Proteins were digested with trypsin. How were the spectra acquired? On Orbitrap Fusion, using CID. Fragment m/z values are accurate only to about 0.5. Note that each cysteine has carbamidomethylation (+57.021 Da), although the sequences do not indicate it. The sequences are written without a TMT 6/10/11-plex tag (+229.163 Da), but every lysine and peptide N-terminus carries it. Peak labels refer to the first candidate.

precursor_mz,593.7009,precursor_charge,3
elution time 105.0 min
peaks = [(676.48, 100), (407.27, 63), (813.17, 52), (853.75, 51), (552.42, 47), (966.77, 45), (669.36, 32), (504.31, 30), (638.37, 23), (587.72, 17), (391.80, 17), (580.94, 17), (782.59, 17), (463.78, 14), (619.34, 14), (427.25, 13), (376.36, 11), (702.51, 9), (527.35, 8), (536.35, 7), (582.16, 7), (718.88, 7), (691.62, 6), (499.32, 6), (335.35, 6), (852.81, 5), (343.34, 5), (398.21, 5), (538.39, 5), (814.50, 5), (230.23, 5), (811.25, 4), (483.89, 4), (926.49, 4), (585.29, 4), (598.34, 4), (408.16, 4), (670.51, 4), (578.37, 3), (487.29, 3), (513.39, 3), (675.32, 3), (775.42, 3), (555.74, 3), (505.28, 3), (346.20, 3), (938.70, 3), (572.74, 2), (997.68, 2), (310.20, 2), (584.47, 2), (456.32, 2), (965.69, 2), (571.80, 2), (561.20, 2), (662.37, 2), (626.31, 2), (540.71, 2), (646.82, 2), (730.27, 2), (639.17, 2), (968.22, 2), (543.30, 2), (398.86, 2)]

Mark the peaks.
b(1) = 343.34; y(1) = 376.36; b(6) 2+ = 391.80; y(5) 2+ = 407.27; b(7) 2+ = 427.25; b(2) = 456.32; y(6) 2+ = 463.78; b(8) 2+ = 483.89; y(2)-NH3 = 487.29; y(2) = 504.31; y(2) isotope = 505.28; b(3) = 527.35; b(9) 2+ = 552.42; b(10) 2+ = 580.94; precursor-H2O 3+ = 587.72; b(4) = 598.34; y(3) = 619.34; b(11) 2+ = 638.37; b(5) = 669.36; b(5) isotope = 670.51; y(4) = 676.48; b(12) 2+ = 702.51; y(12) 2+ = 718.88; b(6) = 782.59; y(5) = 813.17; b(7) = 853.75; y(6) = 926.49; b(8) = 966.77; y(7) = 997.68

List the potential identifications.
ILAAALAIHGDQK [near certain, 99%]

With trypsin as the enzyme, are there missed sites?
The peptide contains none.

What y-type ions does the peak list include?
y1, y2, y3, y4, y5, y6, y7 and y12.